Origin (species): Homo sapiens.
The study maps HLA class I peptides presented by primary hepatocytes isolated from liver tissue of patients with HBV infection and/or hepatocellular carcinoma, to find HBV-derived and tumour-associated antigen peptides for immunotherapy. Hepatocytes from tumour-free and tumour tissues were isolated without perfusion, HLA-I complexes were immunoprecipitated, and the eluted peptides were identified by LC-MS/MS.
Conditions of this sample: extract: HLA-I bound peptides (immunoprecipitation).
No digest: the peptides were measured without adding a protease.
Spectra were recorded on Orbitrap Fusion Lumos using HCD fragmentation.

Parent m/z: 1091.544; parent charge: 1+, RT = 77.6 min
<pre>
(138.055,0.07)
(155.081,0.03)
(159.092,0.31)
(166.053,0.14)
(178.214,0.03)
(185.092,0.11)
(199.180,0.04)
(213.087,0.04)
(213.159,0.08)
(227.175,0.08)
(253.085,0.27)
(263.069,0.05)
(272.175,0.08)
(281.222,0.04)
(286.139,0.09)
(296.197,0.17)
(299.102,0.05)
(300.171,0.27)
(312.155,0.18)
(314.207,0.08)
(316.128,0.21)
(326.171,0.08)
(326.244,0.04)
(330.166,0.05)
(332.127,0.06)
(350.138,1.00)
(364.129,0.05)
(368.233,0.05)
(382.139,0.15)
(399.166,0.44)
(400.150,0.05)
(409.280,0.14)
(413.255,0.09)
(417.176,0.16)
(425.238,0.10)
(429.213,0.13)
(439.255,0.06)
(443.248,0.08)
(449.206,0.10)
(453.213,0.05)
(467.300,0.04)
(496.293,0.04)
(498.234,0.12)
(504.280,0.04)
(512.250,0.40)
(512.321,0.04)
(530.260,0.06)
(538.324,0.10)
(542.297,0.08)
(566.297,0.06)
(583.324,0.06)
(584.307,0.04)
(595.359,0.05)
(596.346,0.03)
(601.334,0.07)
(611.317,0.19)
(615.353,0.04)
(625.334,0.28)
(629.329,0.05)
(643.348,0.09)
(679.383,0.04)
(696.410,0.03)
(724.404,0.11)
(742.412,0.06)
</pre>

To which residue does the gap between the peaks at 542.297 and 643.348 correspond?
Measured gap 101.051 versus residue mass 101.048: a match to threonine (T).

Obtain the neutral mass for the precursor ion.
That works out to 1090.537 Da: (m/z − 1.00728) × 1.

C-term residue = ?
Methionine (M)

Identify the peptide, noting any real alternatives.
ILWETVPSM[Oxidation] - confident

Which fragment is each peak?
166.053 = y1; 253.085 = y2; 350.138 = y3; 449.206 = y4; 227.175 = b2; 413.255 = b3; 542.297 = b4; 643.348 = b5; 742.412 = b6; 286.139 = y3-64; 332.127 = y3-18; 625.334 = b5-18; 724.404 = b6-18; 199.180 = a2; 615.353 = a5; 312.155 = int. ETV-18; 330.166 = int. ETV; 399.166 = int. WET-18; 417.176 = int. WET; 429.213 = int. LWE; 530.260 = int. LWET; 159.092 = Imm-W

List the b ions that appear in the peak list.
b2, b3, b4, b5 and b6.